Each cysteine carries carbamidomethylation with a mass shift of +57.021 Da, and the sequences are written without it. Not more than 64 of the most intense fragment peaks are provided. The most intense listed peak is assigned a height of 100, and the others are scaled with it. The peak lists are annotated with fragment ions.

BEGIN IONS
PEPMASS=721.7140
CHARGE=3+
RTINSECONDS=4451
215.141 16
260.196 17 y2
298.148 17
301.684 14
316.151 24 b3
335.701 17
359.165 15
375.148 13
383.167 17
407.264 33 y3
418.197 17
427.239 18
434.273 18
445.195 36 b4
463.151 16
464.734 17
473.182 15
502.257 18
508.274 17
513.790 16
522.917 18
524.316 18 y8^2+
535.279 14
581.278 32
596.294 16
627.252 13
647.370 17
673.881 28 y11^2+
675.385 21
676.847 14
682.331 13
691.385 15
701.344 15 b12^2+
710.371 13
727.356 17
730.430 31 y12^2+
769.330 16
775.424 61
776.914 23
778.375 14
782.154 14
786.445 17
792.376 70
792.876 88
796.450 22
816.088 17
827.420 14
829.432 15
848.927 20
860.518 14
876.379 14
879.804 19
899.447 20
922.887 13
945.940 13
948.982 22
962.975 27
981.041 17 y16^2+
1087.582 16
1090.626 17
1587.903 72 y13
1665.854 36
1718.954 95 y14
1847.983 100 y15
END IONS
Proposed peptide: SDLEMQIEGLREELIFLK
How sure: secure, 99%
PTMs: none | Mass error: -4.2 ppm | Explained intensity: 31% | Cleavages seen: 10 of 17 | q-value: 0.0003 | Measured neutral mass: 2162.120 Da | Stretches of unproven order: S1-D2, E8-L10, R11-E12, E13-I15, L17-K18

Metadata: The enzyme used for digestion was trypsin. Tandem mass spectra were obtained on timsTOF Pro.